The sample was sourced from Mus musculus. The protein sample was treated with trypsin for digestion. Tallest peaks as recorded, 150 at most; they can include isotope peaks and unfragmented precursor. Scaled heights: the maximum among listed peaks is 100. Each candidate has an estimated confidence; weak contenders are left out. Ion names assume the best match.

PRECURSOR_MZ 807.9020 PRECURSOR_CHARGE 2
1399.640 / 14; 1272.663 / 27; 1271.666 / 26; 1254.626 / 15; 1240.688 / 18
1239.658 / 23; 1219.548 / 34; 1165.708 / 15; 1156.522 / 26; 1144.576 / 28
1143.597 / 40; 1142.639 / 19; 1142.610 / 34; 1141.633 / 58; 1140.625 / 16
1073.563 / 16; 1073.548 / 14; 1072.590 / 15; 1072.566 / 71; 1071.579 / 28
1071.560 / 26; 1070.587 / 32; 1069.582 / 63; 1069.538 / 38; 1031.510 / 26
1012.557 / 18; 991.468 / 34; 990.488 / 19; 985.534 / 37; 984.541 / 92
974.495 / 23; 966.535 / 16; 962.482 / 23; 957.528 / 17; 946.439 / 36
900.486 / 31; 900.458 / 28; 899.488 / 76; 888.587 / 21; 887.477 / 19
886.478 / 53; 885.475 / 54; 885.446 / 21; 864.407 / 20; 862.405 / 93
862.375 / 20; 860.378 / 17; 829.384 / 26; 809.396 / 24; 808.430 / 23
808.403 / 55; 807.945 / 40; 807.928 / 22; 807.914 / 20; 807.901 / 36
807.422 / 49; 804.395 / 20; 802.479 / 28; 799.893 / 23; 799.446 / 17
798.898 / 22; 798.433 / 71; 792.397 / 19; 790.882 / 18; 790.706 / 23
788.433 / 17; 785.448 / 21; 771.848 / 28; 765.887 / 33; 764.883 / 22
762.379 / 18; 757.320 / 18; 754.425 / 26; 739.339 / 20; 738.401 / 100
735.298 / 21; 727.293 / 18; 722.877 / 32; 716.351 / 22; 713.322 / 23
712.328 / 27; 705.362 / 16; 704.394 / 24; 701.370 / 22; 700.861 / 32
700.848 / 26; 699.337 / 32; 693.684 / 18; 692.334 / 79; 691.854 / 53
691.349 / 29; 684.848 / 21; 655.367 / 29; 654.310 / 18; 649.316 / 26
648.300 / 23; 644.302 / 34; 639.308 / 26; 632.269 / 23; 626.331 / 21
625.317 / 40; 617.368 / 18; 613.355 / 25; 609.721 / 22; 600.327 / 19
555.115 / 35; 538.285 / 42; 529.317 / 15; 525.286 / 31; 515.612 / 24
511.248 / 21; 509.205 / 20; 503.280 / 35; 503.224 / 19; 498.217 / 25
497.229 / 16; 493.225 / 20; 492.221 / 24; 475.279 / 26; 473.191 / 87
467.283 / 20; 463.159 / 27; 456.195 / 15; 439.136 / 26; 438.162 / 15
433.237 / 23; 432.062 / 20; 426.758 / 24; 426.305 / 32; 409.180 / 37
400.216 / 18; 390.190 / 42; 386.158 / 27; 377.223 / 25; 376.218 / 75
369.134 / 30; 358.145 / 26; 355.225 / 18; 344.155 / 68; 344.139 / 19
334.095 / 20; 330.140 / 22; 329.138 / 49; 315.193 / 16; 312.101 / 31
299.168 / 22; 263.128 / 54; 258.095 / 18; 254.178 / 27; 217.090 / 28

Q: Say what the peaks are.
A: y4 (538.285) | y5 +S (625.317) | y6 +L (738.401) | y7 +F (885.475) | y8 +V (984.541) | y9 +S (1071.560) | y10 +A (1142.610) | y11 +E (1271.666) | b3 +SQQ (344.155) | b4 +E (473.191) | b9 (990.488) | y8-H2O (966.535) | y11-NH3 (1254.626) | y12-H2O^2 (691.349) | y12-NH3^2 (691.854) | b7-H2O (712.328) | b7-NH3 (713.322) | b8-NH3 (860.378) | prec-H2O^2 (798.898) | prec^2 (807.901) | y7 isotope (886.478) | y7 2nd isotope (887.477) | y11 isotope (1272.663)

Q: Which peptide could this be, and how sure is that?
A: SQQEASVFLSLYDK (prob. 0.99)